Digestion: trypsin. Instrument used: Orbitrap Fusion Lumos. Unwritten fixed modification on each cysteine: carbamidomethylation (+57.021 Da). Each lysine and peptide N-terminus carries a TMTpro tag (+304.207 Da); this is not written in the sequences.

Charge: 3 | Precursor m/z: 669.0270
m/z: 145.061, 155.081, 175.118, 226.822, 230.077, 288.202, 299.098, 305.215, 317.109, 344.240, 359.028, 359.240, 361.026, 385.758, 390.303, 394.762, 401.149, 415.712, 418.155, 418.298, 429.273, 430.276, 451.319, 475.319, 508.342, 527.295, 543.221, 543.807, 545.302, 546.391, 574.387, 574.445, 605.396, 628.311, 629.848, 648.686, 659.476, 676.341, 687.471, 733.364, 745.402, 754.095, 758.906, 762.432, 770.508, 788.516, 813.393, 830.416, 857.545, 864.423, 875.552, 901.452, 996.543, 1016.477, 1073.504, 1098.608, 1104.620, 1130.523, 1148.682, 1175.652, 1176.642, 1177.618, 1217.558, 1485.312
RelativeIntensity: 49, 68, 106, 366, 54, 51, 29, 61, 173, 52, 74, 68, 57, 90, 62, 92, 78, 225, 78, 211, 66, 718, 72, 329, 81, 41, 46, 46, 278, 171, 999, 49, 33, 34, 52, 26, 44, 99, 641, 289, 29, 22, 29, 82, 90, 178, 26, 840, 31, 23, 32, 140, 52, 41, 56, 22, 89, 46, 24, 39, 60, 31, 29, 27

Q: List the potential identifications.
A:
1. IGVLTSGGDAPGMN[+0.9840]AAIR: 99%

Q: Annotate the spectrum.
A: 175.118 (y1 +R), 288.202 (y2 +I), 359.240 (y3 +A), 430.276 (y4 +A), 545.302 (y5 +N[+0.9840]), 676.341 (y6 +M), 733.364 (y7 +G), 830.416 (y8 +P), 415.712 (y8++), 901.452 (y9 +A), 1016.477 (y10 +D), 1073.504 (y11 +G), 1130.523 (y12 +G), 1217.558 (y13 +S), 418.298 (b1 +I), 475.319 (b2 +G), 574.387 (b3 +V), 687.471 (b4 +L), 788.516 (b5 +T), 875.552 (b6 +S), 1104.620 (b9 +GGD), 1175.652 (b10 +A), 813.393 (y8-NH3), 770.508 (b5-H2O), 857.545 (b6-H2O), 390.303 (a1), 546.391 (a3), 659.476 (a4), 145.061 (internal SG), 155.081 (internal PG), 230.077 (internal GGD), 317.109 (internal SGGD), 401.149 (internal PGMN[+0.9840]), 543.221 (internal PGMN[+0.9840]AA), 305.215 (intact tag)